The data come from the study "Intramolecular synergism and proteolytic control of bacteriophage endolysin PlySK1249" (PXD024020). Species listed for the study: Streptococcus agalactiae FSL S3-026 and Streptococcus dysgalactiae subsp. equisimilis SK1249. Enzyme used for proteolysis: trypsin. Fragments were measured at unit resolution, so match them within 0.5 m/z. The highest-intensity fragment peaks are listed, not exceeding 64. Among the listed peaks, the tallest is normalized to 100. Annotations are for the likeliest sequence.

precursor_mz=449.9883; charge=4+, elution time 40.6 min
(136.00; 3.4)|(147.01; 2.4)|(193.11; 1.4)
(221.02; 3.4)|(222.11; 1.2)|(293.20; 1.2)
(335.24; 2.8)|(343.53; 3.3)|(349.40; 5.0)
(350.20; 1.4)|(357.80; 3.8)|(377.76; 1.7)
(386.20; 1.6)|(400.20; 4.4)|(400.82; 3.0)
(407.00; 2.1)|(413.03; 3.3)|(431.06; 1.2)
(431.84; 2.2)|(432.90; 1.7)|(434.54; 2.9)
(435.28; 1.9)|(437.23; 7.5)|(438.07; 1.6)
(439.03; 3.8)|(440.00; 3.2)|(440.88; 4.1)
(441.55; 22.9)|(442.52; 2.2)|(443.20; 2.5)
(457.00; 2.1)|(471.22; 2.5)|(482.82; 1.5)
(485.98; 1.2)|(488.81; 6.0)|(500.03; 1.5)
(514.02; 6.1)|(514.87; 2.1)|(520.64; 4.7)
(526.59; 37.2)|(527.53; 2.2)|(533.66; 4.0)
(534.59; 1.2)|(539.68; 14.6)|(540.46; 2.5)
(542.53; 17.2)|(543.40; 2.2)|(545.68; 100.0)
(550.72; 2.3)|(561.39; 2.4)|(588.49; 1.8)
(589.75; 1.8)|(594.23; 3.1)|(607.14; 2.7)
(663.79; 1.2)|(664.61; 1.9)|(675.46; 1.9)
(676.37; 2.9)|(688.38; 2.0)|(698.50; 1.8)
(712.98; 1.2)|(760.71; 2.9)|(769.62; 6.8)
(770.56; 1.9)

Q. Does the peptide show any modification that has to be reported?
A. None.

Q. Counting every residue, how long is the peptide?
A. Residues: 16.

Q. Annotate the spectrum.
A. y15+++ at 545.68, y14+++ at 526.59, y10++ at 542.53, y15-H2O+++ or y15-NH3+++ at 539.68, y9++ at 514.02, b2 at 221.02, b4 at 471.22, y1 at 147.01, y5 at 561.39

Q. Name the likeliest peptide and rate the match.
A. YGIHNEGNITHSTLLK
Conf.: almost certain

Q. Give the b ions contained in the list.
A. b2 and b4.

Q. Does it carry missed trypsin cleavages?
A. Missed sites: 0.

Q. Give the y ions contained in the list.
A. y1, y5, y9, y10, y14 and y15.